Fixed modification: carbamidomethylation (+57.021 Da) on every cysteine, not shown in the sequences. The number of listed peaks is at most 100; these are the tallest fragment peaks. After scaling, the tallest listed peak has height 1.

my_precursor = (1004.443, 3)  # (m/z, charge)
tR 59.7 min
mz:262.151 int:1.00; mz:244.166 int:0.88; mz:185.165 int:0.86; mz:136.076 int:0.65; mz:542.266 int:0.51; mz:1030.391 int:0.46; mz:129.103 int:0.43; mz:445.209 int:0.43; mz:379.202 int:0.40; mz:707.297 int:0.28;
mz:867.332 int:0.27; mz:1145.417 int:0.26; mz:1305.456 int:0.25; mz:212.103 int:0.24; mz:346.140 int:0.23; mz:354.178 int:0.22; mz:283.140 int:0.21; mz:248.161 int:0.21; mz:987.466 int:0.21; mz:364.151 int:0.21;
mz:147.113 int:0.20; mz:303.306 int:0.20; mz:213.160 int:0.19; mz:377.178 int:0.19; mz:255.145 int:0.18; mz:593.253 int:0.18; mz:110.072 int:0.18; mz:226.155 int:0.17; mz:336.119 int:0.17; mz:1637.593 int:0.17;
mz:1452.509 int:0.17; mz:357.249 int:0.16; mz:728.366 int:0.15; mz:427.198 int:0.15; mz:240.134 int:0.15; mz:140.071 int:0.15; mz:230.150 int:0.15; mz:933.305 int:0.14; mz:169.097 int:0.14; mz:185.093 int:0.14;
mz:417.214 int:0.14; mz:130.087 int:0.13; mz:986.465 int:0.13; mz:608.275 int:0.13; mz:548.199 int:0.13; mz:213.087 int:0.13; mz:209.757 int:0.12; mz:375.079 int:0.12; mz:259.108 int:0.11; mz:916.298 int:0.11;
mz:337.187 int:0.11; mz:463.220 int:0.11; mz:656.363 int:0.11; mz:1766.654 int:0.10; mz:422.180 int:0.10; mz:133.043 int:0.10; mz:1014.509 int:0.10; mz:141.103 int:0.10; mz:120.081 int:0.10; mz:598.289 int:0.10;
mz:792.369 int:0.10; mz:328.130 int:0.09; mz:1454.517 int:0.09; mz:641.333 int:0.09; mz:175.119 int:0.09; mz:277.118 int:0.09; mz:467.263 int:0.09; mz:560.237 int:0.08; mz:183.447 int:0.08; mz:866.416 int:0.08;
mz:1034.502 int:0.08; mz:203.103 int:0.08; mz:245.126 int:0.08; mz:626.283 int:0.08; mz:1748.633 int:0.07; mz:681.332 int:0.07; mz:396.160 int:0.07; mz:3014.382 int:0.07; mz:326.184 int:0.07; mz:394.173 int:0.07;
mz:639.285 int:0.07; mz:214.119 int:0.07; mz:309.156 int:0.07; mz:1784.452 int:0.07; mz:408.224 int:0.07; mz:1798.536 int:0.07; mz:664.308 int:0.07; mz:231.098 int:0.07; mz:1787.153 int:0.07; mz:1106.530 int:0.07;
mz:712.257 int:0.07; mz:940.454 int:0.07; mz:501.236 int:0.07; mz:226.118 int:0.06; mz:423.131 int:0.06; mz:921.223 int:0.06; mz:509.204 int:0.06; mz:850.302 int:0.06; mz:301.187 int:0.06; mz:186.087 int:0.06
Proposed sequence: LVGGPAAQGSGHTIQGQFCDYCNSEDSR
Match confidence: probable
Modifications: only the fixed ones
Formula: C123H187N39O46S2
Residues whose order the peaks leave open: L1-V2, G3-Q15, G16-Q17, S24-E25
Fragment annotation:
110.072	Imm-H
120.081	Imm-F
133.043	Imm-C(cam)
136.076	Imm-Y
175.119	y(1)
185.165	a(2)
212.103	internal GGP
213.160	b(2)
214.119	internal VGG
226.118	internal GPA
240.134	internal PAA
245.126	y(2)-NH3
262.151	y(2)
283.140	internal GGPA
377.178	y(3)
423.131	internal FCD
593.253	y(5)
707.297	y(6)
850.302	y(7)-NH3
867.332	y(7)
1014.509	b(12)-H2O
1030.391	y(8)
1145.417	y(9)
1305.456	y(10)
1452.509	y(11)
1637.593	y(13)
1748.633	y(14)-NH3

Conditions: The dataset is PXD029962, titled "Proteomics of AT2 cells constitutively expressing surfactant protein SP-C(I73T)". The sample is from Mus musculus. The sample: strain: C57BL/6J; material: isolated lung alveolar type 2 cells; genotype: Sftpc I73T knock-in with Emc3 deletion in AT2 cells (I73T/CreERT;Emc3 flox/flox). Proteins were proteolysed with trypsin. Acquisition: HCD on Q Exactive HF.